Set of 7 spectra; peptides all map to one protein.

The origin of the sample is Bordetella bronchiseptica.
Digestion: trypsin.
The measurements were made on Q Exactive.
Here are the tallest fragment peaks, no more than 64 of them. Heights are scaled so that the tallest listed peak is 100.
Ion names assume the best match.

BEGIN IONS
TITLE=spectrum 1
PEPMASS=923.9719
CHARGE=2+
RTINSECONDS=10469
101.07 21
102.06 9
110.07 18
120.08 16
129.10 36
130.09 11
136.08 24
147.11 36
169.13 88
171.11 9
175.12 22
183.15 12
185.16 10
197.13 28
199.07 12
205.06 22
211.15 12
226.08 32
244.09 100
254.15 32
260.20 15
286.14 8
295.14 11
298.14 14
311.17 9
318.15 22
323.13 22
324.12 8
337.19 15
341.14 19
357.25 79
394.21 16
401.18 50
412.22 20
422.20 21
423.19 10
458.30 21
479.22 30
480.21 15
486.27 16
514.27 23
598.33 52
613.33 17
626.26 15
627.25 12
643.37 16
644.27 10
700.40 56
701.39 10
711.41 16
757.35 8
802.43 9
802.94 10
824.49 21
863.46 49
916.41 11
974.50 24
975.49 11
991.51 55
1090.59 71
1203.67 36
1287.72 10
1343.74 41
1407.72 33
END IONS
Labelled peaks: [(147.11, "y1"), (260.20, "y2"), (357.25, "y3"), (458.30, "y4"), (643.37, "y6"), (700.40, "y7"), (863.46, "y8"), (991.51, "y9"), (1090.59, "y10"), (1203.67, "y11"), (1407.72, "y13"), (802.43, "y15++"), (244.09, "b2"), (341.14, "b3"), (644.27, "b6"), (757.35, "b7"), (129.10, "y1-H2O"), (130.09, "y1-NH3"), (974.50, "y9-NH3"), (1343.74, "y13-CH4SO"), (226.08, "b2-H2O"), (323.13, "b3-H2O"), (324.12, "b3-NH3"), (422.20, "b4-H2O"), (479.22, "b5-H2O"), (480.21, "b5-NH3"), (626.26, "b6-H2O"), (627.25, "b6-NH3"), (102.06, "a1"), (169.13, "int. PV-CO"), (183.15, "int. PL-CO"), (197.13, "int. PV"), (205.06, "int. GM[Oxidation]"), (211.15, "int. PL"), (254.15, "int. PVG"), (311.17, "int. NPV"), (318.15, "int. GM[Oxidation]I"), (401.18, "int. PVGM[Oxidation]"), (514.27, "int. PVGM[Oxidation]I"), (613.33, "int. PVGM[Oxidation]IV"), (101.07, "imm. Q"), (136.08, "imm. Y"), (802.94, "y15++ M+1")]
Best match: ENPVGM[Oxidation]IVQYGGQTPLK (confidence 99%)

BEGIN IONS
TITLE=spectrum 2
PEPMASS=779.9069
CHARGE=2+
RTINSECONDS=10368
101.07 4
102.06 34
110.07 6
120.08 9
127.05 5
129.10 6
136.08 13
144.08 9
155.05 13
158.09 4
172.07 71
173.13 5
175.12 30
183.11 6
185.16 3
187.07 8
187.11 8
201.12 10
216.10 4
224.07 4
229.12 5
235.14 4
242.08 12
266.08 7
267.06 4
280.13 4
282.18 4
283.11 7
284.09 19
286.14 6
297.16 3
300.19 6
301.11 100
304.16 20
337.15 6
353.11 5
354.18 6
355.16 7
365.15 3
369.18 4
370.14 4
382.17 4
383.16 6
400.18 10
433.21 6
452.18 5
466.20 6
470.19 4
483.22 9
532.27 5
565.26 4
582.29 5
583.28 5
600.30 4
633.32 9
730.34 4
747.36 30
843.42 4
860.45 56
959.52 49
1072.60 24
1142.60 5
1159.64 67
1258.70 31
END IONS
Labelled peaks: [(175.12, "y1"), (304.16, "y2"), (433.21, "y3"), (532.27, "y4"), (633.32, "y5"), (747.36, "y6"), (860.45, "y7"), (959.52, "y8"), (1072.60, "y9"), (1159.64, "y10"), (1258.70, "y11"), (172.07, "b2"), (301.11, "b3"), (400.18, "b4"), (600.30, "b6"), (158.09, "y1-NH3"), (730.34, "y6-NH3"), (843.42, "y7-NH3"), (1142.60, "y10-NH3"), (155.05, "b2-NH3"), (283.11, "b3-H2O"), (284.09, "b3-NH3"), (382.17, "b4-H2O"), (383.16, "b4-NH3"), (470.19, "b5-NH3"), (582.29, "b6-H2O"), (583.28, "b6-NH3"), (144.08, "a2"), (173.13, "int. SL-CO"), (183.11, "int. SL-H2O"), (187.07, "int. GE"), (187.11, "int. VS"), (201.12, "int. SL"), (216.10, "int. NT"), (229.12, "int. EV"), (282.18, "int. VSL-H2O"), (286.14, "int. GEV"), (300.19, "int. VSL"), (102.06, "imm. E")]
Best match: NGEVSLVINTVEER (confidence 99%)

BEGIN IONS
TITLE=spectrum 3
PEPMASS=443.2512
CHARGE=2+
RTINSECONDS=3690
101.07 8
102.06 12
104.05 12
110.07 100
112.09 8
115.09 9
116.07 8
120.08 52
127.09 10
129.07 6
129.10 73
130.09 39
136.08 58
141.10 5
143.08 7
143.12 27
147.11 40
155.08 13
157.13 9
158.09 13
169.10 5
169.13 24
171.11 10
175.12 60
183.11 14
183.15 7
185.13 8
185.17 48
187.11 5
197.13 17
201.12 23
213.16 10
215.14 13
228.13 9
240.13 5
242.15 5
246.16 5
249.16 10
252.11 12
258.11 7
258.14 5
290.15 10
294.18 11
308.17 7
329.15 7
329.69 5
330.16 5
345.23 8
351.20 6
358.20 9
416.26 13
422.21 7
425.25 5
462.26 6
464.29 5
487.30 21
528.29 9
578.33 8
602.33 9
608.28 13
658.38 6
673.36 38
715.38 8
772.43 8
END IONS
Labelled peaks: [(147.11, "y1"), (294.18, "y2"), (351.20, "y3"), (464.29, "y4"), (578.33, "y5"), (715.38, "y6"), (358.20, "y6++"), (171.11, "b2"), (308.17, "b3"), (422.21, "b4"), (129.10, "y1-H2O"), (130.09, "y1-NH3"), (143.12, "a2"), (110.07, "imm. H"), (120.08, "imm. F")]
Best match: GLHNLGFK (confidence 99%)

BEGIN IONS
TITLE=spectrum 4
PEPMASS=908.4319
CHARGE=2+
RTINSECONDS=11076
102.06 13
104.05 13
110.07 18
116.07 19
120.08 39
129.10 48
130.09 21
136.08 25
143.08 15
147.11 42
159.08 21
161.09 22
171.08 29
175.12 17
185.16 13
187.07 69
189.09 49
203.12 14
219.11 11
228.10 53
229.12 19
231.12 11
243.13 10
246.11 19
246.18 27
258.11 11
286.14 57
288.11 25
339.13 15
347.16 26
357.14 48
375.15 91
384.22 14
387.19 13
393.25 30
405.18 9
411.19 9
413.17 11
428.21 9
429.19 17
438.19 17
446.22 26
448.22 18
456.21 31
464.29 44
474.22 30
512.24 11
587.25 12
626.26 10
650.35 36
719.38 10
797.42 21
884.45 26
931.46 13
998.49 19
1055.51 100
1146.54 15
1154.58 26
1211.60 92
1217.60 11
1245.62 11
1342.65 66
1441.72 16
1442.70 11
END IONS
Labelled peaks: [(147.11, "y1"), (246.18, "y2"), (393.25, "y3"), (464.29, "y4"), (650.35, "y6"), (797.42, "y7"), (884.45, "y8"), (998.49, "y9"), (1055.51, "y10"), (1154.58, "y11"), (1211.60, "y12"), (1342.65, "y13"), (1441.72, "y14"), (189.09, "b2"), (246.11, "b3"), (375.15, "b4"), (474.22, "b5"), (129.10, "y1-H2O"), (130.09, "y1-NH3"), (171.08, "b2-H2O"), (228.10, "b3-H2O"), (357.14, "b4-H2O"), (456.21, "b5-H2O"), (587.25, "b6-H2O"), (161.09, "a2"), (347.16, "a4"), (446.22, "a5"), (159.08, "int. TG"), (187.07, "int. GE"), (203.12, "int. VM-CO"), (219.11, "int. AF"), (229.12, "int. EV"), (231.12, "int. VM"), (258.11, "int. GEA"), (286.14, "int. GEV"), (405.18, "int. FGEA"), (102.06, "imm. E"), (104.05, "imm. M"), (120.08, "imm. F")]
Best match: STGEVMGVGNSFGEAFVK (confidence 99%)

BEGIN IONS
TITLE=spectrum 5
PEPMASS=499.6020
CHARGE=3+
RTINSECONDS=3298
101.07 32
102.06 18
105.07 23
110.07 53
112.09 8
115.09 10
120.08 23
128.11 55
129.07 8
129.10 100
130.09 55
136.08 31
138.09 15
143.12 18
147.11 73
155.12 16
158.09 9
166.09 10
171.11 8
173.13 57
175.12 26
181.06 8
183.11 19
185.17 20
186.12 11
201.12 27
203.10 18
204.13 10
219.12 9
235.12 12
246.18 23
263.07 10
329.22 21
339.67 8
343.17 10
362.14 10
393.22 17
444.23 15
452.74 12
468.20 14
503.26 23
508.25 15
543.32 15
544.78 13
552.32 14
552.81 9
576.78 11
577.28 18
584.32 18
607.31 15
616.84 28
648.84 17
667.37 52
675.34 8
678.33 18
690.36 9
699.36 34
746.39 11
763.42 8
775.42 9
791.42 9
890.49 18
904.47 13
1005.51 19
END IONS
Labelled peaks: [(147.11, "y1"), (246.18, "y2"), (393.22, "y3"), (508.25, "y4"), (607.31, "y5"), (584.32, "y10++"), (648.84, "y11++"), (699.36, "y12++"), (201.12, "b2"), (890.49, "b8"), (129.10, "y1-H2O"), (130.09, "y1-NH3"), (329.22, "y3-CH4SO"), (543.32, "y5-CH4SO"), (552.32, "y10-CH4SO++"), (616.84, "y11-CH4SO++"), (667.37, "y12-CH4SO++"), (690.36, "y12-H2O++"), (183.11, "b2-H2O"), (173.13, "a2"), (343.17, "int. EGR"), (362.14, "int. VDM[Oxidation]"), (102.06, "imm. E"), (110.07, "imm. H"), (112.09, "imm. R-NH3")]
Best match: VTEGRPHIVDM[Oxidation]VK (confidence 99%)

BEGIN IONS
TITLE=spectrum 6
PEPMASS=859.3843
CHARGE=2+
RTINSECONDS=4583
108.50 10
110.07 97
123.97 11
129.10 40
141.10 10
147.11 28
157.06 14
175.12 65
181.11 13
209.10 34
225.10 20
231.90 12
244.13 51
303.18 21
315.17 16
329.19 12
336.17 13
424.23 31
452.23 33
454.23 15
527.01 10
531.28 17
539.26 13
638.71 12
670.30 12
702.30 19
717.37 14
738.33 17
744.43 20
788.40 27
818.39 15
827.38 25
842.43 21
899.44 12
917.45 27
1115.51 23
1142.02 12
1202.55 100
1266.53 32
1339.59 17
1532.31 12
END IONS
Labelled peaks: [(175.12, "y1"), (303.18, "y2"), (531.28, "y4"), (717.37, "y5"), (788.40, "y6"), (917.45, "y7"), (1266.53, "y10"), (702.30, "y11++"), (244.13, "b3"), (315.17, "b4"), (452.23, "b5"), (539.26, "b6"), (899.44, "y7-H2O"), (1115.51, "y9-CH4SO"), (1202.55, "y10-CH4SO"), (670.30, "y11-CH4SO++"), (424.23, "a5"), (827.38, "prec-CH4SO++"), (181.11, "int. AH-CO"), (209.10, "int. AH"), (225.10, "int. HS"), (110.07, "imm. H")]
Best match: SGVAHSM[Oxidation]DEAWEVQR (confidence 99%)

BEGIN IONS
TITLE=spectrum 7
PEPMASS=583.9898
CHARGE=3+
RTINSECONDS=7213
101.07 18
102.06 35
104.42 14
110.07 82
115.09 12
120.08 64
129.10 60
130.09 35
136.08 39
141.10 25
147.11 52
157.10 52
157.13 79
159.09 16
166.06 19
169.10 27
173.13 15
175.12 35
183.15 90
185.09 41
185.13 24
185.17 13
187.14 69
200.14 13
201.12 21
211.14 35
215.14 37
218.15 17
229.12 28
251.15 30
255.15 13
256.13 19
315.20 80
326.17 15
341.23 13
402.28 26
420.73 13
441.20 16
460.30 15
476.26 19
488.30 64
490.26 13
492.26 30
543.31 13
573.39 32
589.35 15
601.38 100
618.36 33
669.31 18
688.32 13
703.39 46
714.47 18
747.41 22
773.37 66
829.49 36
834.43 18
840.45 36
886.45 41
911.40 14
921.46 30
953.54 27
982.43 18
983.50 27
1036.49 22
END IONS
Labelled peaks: [(147.11, "y1"), (402.28, "y3"), (618.36, "y5"), (747.41, "y6"), (834.43, "y7"), (921.46, "y8"), (1036.49, "y9"), (341.23, "b3"), (488.30, "b4"), (601.38, "b5"), (714.47, "b6"), (829.49, "b7"), (129.10, "y1-H2O"), (130.09, "y1-NH3"), (460.30, "a4"), (573.39, "a5"), (102.06, "imm. E"), (120.08, "imm. F")]
Best match: RLAFLLDSSESEVRK (confidence 99%)

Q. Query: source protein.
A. Carbamoyl phosphate synthase large chain (carB, A0ABR4R870).

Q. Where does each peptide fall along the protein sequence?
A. SGVAHSMDEAWEVQR (146-160), RLAFLLDSSESEVRK (503-517), ENPVGMIVQYGGQTPLK (634-650), STGEVMGVGNSFGEAFVK (914-931), GLHNLGFK (964-971), VTEGRPHIVDMVK (995-1007), NGEVSLVINTVEER (1008-1021).

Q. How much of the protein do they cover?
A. A total of 100 of 1080 residues (9%).